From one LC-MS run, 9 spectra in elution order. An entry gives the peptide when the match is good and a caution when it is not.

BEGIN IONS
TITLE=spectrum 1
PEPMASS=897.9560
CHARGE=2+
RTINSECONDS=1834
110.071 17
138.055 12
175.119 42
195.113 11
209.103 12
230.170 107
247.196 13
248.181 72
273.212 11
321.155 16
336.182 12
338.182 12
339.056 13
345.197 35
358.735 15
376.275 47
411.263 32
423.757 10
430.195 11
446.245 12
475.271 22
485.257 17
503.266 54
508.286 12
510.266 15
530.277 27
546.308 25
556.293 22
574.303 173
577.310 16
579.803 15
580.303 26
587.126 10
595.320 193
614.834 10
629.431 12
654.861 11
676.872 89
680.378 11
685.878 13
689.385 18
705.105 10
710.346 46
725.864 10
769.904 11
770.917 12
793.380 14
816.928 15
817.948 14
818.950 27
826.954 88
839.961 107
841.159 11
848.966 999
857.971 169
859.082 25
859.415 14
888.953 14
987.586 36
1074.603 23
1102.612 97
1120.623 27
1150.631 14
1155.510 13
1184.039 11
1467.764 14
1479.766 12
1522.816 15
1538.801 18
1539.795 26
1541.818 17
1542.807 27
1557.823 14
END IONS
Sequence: (+229.16)-DTTK(+229.16)T(+79.97)DSGLYR
Estimated confidence: strong
Competing matches: (+229.16)-DTT(+79.97)K(+229.16)TDSGLYR - very weak
Localization is not certain.
Chemical formula: C68[13C]8H126N17[15N]2O28P
What each peak is, taking the likeliest candidate: 848.966 = precursor-98(2+); 595.320 = y5; 230.170 = whole tag; 1102.612 = b6-98; 676.872 = y10-98(2+); 710.346 = y6; 175.119 = y1; 987.586 = b5-98; 345.197 = b1; 577.310 = y5-18; 321.155 = y2-17; 1522.816 = b10-98; 1150.631 = y8-98; 793.380 = y7-98; 888.953 = precursor-18(2+); 338.182 = y2; 446.245 = b2; 508.286 = y4; 680.378 = b9-98(2+); 725.864 = y10(2+)

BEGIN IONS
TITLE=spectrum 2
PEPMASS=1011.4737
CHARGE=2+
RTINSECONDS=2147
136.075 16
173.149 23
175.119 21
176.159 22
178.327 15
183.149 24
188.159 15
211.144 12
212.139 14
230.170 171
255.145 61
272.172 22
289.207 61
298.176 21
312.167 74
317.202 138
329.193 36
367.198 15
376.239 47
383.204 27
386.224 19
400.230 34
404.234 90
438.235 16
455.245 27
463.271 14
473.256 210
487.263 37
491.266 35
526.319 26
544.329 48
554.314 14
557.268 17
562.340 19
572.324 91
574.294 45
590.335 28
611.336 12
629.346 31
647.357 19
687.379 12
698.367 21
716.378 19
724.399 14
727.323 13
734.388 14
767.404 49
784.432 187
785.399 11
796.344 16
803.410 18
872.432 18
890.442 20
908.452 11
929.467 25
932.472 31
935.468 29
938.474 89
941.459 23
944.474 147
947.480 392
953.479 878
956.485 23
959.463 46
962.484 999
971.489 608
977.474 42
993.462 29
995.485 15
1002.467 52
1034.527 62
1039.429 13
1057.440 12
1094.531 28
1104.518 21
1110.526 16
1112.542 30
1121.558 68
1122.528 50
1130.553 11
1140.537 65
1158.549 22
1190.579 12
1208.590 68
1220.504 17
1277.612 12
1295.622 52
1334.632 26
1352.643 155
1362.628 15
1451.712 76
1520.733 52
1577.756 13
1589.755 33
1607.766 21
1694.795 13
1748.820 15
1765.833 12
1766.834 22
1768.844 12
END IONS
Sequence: (+229.16)-SSS(+79.97)VGSSSSYPISSAGPR
Estimated confidence: very strong
Chemical formula: C78[13C]4H134N22[15N]O34P
What each peak is: 962.484 = precursor-98(2+); 473.256 = b3-98; 784.432 = y8; 230.170 = whole tag; 1352.643 = y14; 317.202 = b1; 572.324 = b4-98; 404.234 = b2; 1451.712 = y15; 312.167 = y3-17; 1208.590 = y12; 1121.558 = y11; 1140.537 = b10-98; 1034.527 = y10; 255.145 = y2-17; 289.207 = a1; 1520.733 = y16-98; 1002.467 = precursor-18(2+); 1295.622 = y13; 767.404 = y8-17; 376.239 = a2; 574.294 = y6; 977.474 = b9-98; 487.263 = y5; 329.193 = y3; 400.230 = y4; 629.346 = b5-98; 383.204 = y4-17; 1334.632 = y14-18; 183.149 = PI-28 internal; 272.172 = y2; 175.119 = y1; 1607.766 = y17-98; 298.176 = PIS internal; 890.442 = b8-98; 716.378 = b6-98; 386.224 = b2-18; 803.410 = b7-98; 557.268 = y6-17; 1220.504 = b10-18; 136.075 = Y immonium; 796.344 = b6-18; 727.323 = b5; 1277.612 = y13-18; 211.144 = PI internal; 687.379 = y7; 1190.579 = y12-18; 1057.440 = b9-18

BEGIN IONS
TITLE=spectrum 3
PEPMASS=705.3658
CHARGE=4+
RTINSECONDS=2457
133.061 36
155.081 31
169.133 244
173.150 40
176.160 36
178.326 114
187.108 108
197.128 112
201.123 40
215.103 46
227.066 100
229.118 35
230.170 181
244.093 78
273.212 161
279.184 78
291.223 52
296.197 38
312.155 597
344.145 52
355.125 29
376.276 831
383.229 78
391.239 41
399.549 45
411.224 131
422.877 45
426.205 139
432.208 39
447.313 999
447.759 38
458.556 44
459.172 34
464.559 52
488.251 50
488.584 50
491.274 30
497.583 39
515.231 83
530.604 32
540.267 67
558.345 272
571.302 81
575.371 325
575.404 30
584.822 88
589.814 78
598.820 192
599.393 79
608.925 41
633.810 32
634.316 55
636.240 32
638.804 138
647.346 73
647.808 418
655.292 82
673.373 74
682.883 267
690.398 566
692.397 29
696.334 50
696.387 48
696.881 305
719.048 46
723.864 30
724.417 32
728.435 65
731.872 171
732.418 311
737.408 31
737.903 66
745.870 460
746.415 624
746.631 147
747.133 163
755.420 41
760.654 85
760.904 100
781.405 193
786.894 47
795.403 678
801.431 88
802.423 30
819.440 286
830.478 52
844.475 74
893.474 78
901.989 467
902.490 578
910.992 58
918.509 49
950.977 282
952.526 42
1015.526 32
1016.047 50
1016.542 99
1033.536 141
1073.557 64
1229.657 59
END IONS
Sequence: (+229.16)-RGREPS(+79.97)SSQPVVPVDVEDQAK(+229.16)
Estimated confidence: moderate
Competing matches: (+229.16)-RGREPSS(+79.97)SQPVVPVDVEDQAK(+229.16) - very weak
Localization is not certain.
What each peak is, taking the likeliest candidate: 447.313 = y2; 376.276 = y1; 795.403 = b12(2+); 746.415 = b12-98(2+); 312.155 = PVD internal; 902.490 = b15-98(2+) iso1; 690.398 = y4; 901.989 = b15-98(2+); 745.870 = b11(2+); 647.808 = b9(2+); 575.371 = y3; 696.881 = b11-98(2+); 819.440 = y5; 950.977 = b15(2+); 558.345 = y3-17; 169.133 = PV-28 internal; 598.820 = b9-98(2+); 230.170 = whole tag; 1033.536 = y7; 638.804 = b9-18(2+); 411.224 = VPVD internal; 197.128 = PV internal; 187.108 = VD-28 internal; 1016.542 = b17-98(2+) iso1; 801.431 = y5-18; 655.292 = PVDVED internal; 599.393 = b3; 244.093 = DQ internal; 844.475 = b14-98(2+); 673.373 = y4-17; 647.346 = b10-98(2+); 540.267 = b7(2+); 728.435 = b4; 1073.557 = b18-98(2+); 1229.657 = y9; 634.316 = b15(3+); 344.145 = DVE internal; 464.559 = b10(3+); 696.334 = b10(2+); 1016.047 = b17-98(2+); 918.509 = y6; 786.894 = b12-17(2+); 215.103 = VD internal; 201.123 = VE-28 internal; 497.583 = b11(3+); 432.208 = b9(3+); 447.759 = b6-98(2+); 296.197 = PVV internal; 229.118 = VE internal; 459.172 = DVED internal; 530.604 = b12(3+); 1015.526 = y7-18; 491.274 = b7-98(2+)

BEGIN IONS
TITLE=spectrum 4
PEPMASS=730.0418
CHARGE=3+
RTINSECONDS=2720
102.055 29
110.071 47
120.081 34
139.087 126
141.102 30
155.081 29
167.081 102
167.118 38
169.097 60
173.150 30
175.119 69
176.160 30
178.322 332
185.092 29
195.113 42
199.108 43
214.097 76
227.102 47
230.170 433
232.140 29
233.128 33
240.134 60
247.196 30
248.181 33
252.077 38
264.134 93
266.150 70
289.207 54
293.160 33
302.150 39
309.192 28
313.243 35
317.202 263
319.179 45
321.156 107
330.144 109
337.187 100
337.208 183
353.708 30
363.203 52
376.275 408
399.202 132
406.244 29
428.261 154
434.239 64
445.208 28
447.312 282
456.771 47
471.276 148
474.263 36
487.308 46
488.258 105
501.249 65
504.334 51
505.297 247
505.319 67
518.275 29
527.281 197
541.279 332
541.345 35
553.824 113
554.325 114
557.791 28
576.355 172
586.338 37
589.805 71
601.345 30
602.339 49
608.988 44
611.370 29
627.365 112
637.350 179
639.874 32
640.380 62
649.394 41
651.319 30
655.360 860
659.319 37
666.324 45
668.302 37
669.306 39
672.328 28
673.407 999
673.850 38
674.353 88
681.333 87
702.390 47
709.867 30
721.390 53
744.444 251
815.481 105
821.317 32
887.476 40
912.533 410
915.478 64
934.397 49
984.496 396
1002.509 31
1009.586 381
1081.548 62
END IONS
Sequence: (+229.16)-SPGPSPYS(+79.97)PPPAAPEAK(+229.16)
Estimated confidence: very strong
Chemical formula: C91[13C]8H153N20[15N]2O31P
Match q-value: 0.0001
What each peak is: 673.407 = y4; 655.360 = b5; 230.170 = whole tag; 912.533 = y7; 376.275 = y1; 984.496 = b8-98; 1009.586 = y8; 447.312 = y2; 317.202 = b1; 744.444 = y5; 505.297 = y8(2+); 337.208 = y4(2+); 637.350 = b5-18; 576.355 = y3; 471.276 = b3; 554.325 = y9(2+) iso1; 553.824 = y9(2+); 627.365 = a5; 815.481 = y6; 167.081 = PS-18 internal; 337.187 = PPAA internal; 266.150 = PPA internal; 434.239 = PPPAA internal; 915.478 = b7; 1081.548 = b9-98; 169.097 = PA internal; 240.134 = PAA internal; 289.207 = a1; 363.203 = PPPA internal; 456.771 = y7(2+); 227.102 = PE internal; 199.108 = PE-28 internal; 195.113 = PP internal; 887.476 = y16-98(2+); 167.118 = PP-28 internal; 141.102 = PA-28 internal; 102.055 = E immonium; 155.081 = PG internal; 185.092 = PS internal; 445.208 = PSPY internal

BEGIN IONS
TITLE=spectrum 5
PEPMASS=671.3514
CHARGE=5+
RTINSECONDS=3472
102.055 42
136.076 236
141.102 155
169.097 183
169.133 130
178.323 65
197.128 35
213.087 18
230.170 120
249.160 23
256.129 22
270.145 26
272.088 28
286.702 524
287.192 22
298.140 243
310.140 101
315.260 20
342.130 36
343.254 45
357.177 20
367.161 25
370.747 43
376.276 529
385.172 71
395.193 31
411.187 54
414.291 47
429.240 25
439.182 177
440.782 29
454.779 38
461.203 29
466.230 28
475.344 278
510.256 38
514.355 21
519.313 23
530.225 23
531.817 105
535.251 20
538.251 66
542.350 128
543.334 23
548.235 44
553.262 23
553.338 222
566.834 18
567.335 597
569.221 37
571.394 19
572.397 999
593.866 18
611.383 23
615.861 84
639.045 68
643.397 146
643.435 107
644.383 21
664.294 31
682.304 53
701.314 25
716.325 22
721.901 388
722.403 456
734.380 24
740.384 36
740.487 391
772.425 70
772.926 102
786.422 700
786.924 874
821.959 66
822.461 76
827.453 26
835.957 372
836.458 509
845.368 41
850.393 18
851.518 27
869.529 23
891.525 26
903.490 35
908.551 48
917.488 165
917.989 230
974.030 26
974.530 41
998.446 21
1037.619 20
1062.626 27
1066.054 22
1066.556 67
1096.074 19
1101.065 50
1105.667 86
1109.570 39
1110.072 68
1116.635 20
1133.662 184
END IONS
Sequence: (+229.16)-GPARPSLPGAPPDEVYLS(+79.97)DSPAEPAPVK(+229.16)
Estimated confidence: weak
Competing matches: (+229.16)-GPARPSLPGAPPDEVYLSDS(+79.97)PAEPAPVK(+229.16) - weak
Localization is not certain.
What each peak is, taking the likeliest candidate: 572.397 = y3; 786.924 = b14(2+) iso1; 786.422 = b14(2+); 567.335 = b10(2+); 376.276 = y1; 286.702 = y3(2+); 836.458 = b15(2+) iso1; 722.403 = b13(2+) iso1; 740.487 = y5; 721.901 = b13(2+); 835.957 = b15(2+); 475.344 = y2; 298.140 = PAE internal; 136.076 = Y immonium; 917.989 = b16(2+) iso1; 1133.662 = b10; 169.097 = PA internal; 439.182 = PPDE internal; 917.488 = b16(2+); 141.102 = PA-28 internal; 169.133 = PV-28 internal; 230.170 = whole tag; 643.435 = y4; 531.817 = b9(2+); 310.140 = PPD internal; 1105.667 = a10; 615.861 = b11(2+); 385.172 = SPAE internal; 1110.072 = b20-98(2+) iso1; 538.251 = PPDEV internal; 908.551 = b7; 370.747 = y5(2+); 102.055 = E immonium; 974.530 = b17(2+) iso1; 1109.570 = b20-98(2+); 454.779 = b7(2+); 342.130 = PDE internal; 197.128 = PV internal; 395.193 = PAEP internal; 466.230 = PAEPA internal; 1062.626 = b9; 851.518 = y6-18; 974.030 = b17(2+); 891.525 = b7-17; 701.314 = PPDEVY internal; 869.529 = y6; 611.383 = b4; 519.313 = y8(2+); 1066.054 = b19-98(2+); 287.192 = b1; 256.129 = SPA internal; 1116.635 = b10-17; 1037.619 = y8; 535.251 = PGAPPD internal; 213.087 = PD internal

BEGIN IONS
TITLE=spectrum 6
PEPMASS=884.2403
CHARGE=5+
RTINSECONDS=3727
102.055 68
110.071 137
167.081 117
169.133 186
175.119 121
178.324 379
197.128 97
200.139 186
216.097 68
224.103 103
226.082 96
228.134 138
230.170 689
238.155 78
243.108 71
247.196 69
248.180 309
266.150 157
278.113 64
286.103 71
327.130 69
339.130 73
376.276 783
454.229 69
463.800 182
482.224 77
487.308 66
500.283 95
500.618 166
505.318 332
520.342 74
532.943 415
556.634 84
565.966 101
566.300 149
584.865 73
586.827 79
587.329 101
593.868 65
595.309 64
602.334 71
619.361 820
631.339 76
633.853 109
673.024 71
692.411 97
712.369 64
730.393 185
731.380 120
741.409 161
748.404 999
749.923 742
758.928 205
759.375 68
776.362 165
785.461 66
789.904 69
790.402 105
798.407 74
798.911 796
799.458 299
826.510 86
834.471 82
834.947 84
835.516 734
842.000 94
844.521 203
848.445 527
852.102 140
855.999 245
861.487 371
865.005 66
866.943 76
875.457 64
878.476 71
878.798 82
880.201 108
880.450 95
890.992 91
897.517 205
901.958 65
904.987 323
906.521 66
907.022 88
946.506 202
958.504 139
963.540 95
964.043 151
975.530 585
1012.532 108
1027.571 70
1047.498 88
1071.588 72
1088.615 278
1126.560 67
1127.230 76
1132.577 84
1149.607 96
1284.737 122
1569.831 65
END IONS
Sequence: (+229.16)-K(+229.16)RNS(+79.97)LESQDVLTNQEDGPSISES(+79.97)PVLNIENEK(+229.16)
Estimated confidence: moderate
Competing matches: (+229.16)-K(+229.16)RNS(+79.97)LESQDVLTNQEDGPSIS(+79.97)ESPVLNIENEK(+229.16) - very weak; (+229.16)-K(+229.16)RNS(+79.97)LESQDVLTNQEDGPS(+79.97)ISESPVLNIENEK(+229.16) - very weak
Localization is not certain.
What each peak is, taking the likeliest candidate: 748.404 = y4; 619.361 = y3; 798.911 = b9(2+); 376.276 = y1; 749.923 = b9-98(2+); 230.170 = whole tag; 975.530 = y6; 848.445 = b10(2+); 532.943 = b9(3+); 861.487 = y5; 505.318 = y2; 904.987 = b11(2+); 799.458 = b10-98(2+); 1088.615 = y7; 855.999 = b11-98(2+); 946.506 = b12-18(2+); 200.139 = LN-28 internal; 169.133 = PV-28 internal; 730.393 = y4-18; 463.800 = b4-98(2+); 964.043 = b13-98(2+) iso1; 566.300 = b10(3+) iso1; 958.504 = y6-17; 228.134 = LN internal; 1284.737 = y9; 731.380 = y4-17; 633.853 = b6(2+); 1012.532 = b13(2+); 790.402 = b9-17(2+); 565.966 = b10(3+); 692.411 = b8-98(2+); 197.128 = PV internal; 1149.607 = b16-98(2+); 963.540 = b13-98(2+); 907.022 = b12-98(2+) iso1; 1132.577 = b15-17(2+); 520.342 = b5-98(2+); 584.865 = b6-98(2+); 1071.588 = y7-17; 602.334 = y3-17; 243.108 = NQ internal; 1027.571 = b14-98(2+); 789.904 = b9-18(2+); 216.097 = SQ internal; 102.055 = E immonium; 906.521 = b12-98(2+); 487.308 = y2-18; 1569.831 = y12-98

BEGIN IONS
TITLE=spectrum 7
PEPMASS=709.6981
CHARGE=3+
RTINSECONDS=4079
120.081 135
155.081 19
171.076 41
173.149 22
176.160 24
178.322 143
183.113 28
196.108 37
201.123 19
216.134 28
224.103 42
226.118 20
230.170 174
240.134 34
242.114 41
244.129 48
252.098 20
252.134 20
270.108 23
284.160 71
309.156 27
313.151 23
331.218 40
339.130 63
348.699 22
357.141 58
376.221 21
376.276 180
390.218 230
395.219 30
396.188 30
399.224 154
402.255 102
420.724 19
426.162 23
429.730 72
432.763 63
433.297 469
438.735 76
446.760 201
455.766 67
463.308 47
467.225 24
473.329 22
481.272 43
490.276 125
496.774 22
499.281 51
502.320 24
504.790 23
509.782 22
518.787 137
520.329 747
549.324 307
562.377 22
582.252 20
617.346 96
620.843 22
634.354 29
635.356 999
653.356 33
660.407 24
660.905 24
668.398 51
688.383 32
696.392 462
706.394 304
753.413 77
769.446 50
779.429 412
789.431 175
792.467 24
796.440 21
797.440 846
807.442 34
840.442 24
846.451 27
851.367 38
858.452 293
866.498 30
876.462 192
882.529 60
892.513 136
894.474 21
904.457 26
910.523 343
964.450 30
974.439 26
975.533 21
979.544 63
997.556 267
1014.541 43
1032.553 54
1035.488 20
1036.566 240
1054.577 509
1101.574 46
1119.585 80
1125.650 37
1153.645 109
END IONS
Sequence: (+229.16)-TAFFTISGVST(+79.97)ADSGK(+229.16)
Estimated confidence: moderate
Competing matches: (+229.16)-TAFFTISGVS(+79.97)TADSGK(+229.16) - very weak
Localization is not certain.
What each peak is, taking the likeliest candidate: 635.356 = y4; 797.440 = b5; 520.329 = y3; 1054.577 = b8; 433.297 = y2; 696.392 = b4; 779.429 = b5-18; 910.523 = b6; 549.324 = b3; 706.394 = y5; 997.556 = b7; 1036.566 = b8-18; 876.462 = y7-98; 376.276 = y1; 789.431 = y6-98; 230.170 = whole tag; 892.513 = b6-18; 120.081 = F immonium; 1153.645 = b9; 402.255 = b2; 617.346 = y4-18; 1119.585 = y10-98; 438.735 = y7-98(2+); 979.544 = b7-18; 882.529 = a6; 1032.553 = y9-98; 668.398 = a4; 769.446 = a5; 244.129 = SGV internal; 331.218 = b1; 1125.650 = a9; 688.383 = y5-18; 395.219 = y6-98(2+); 183.113 = IS-18 internal; 974.439 = y7; 502.320 = y3-18; 467.225 = AFFT internal; 975.533 = y8-98; 226.118 = SGV-18 internal; 201.123 = IS internal

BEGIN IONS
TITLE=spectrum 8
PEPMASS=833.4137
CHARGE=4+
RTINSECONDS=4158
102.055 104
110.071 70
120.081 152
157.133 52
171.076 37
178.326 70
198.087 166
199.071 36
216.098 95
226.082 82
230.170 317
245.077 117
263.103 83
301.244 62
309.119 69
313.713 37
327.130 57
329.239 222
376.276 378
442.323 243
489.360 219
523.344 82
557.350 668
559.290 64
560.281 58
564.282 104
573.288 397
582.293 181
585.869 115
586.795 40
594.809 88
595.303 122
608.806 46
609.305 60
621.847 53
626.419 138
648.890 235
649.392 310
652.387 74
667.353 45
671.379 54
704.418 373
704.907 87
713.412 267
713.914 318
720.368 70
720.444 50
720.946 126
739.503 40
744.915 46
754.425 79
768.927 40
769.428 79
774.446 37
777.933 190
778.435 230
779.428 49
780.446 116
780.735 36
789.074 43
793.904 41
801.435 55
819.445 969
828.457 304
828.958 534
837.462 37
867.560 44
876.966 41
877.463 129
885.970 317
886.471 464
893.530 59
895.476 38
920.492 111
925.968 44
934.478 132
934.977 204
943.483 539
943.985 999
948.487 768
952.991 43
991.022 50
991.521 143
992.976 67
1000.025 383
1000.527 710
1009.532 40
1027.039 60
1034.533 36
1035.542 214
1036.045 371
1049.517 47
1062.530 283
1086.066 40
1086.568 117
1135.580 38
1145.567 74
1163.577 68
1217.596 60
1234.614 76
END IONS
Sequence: (+229.16)-VIDFDENTALDDTEEGS(+79.97)FRQLHLK(+229.16)
Estimated confidence: very strong
Chemical formula: C137[13C]8H227N34[15N]2O51P
What each peak is: 943.985 = y14-98(2+) iso1; 819.445 = b5; 948.487 = b6; 1000.527 = y15-98(2+) iso1; 557.350 = b3; 943.483 = y14-98(2+); 828.958 = y12-98(2+) iso1; 886.471 = y13-98(2+) iso1; 1000.025 = y15-98(2+); 376.276 = y1; 704.418 = b4; 1036.045 = y16-98(2+) iso1; 713.914 = y10-98(2+) iso1; 230.170 = whole tag; 885.970 = y13-98(2+); 649.392 = y9-98(2+) iso1; 828.457 = y12-98(2+); 1062.530 = b7; 713.412 = y10-98(2+); 442.323 = b2; 648.890 = y9-98(2+); 778.435 = y11-98(2+) iso1; 329.239 = b1; 489.360 = y2; 1035.542 = y16-98(2+); 777.933 = y11-98(2+); 198.087 = NT-18 internal; 120.081 = F immonium; 626.419 = y3; 245.077 = DE internal; 585.869 = y7(2+); 920.492 = a6; 102.055 = E immonium; 216.098 = NT internal; 263.103 = DF internal; 1234.614 = b9; 1145.567 = b8-18; 110.071 = H immonium; 1163.577 = b8; 301.244 = a1; 1217.596 = b9-17; 801.435 = b5-18; 867.560 = y5; 739.503 = y4; 1086.066 = y17-98(2+); 1135.580 = a8; 313.713 = y3(2+); 1034.533 = a7

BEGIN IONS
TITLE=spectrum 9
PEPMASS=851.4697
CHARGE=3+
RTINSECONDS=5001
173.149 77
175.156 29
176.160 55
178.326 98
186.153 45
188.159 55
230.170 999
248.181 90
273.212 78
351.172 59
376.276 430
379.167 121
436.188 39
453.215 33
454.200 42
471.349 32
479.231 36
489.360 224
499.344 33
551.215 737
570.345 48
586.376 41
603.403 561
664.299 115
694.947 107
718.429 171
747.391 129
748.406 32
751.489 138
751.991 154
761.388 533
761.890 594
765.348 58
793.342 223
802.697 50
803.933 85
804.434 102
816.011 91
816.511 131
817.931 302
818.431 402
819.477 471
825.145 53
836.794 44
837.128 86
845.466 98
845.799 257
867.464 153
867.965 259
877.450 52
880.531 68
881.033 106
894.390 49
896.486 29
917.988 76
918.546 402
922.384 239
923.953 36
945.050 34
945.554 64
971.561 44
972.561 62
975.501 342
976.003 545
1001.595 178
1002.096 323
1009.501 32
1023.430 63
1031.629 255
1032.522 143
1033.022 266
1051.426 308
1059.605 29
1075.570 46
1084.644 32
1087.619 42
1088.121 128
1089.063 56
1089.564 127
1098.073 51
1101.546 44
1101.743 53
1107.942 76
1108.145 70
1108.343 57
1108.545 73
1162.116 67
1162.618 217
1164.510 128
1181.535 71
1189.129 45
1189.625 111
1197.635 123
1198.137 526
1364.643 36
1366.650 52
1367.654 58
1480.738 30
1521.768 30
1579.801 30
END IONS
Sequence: (+229.16)-C(+45.99)GDLEEELK(+229.16)NVTNNLK(+229.16)
Estimated confidence: strong
Chemical formula: C100[13C]12H189N24[15N]3O35S2
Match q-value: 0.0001
What each peak is: 230.170 = whole tag; 551.215 = b3; 761.890 = b9(2+) iso1; 603.403 = y3; 761.388 = b9(2+); 376.276 = y1; 1051.426 = b7; 922.384 = b6; 489.360 = y2; 793.342 = b5; 1164.510 = b8; 379.167 = b1; 664.299 = b4; 1023.430 = a7; 351.172 = a1; 765.348 = a5; 894.390 = a6; 586.376 = y3-17; 436.188 = b2; 471.349 = y2-18; 1521.768 = b9

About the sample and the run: The sample derives from Mus musculus. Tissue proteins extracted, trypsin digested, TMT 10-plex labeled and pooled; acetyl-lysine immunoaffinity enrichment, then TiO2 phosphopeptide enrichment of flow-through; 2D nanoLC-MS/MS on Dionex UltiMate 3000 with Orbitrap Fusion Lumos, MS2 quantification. Recorded for this sample: strain: C57BL/6J; material: quadriceps muscle; extract: TiO2 phosphopeptide enrichment (acetyl-lysine flow-through); sex: male; mixed groups: young, aged, aged + Corylin, pooled reference. Protein digestion was performed with trypsin. These spectra were measured on Orbitrap Fusion Lumos.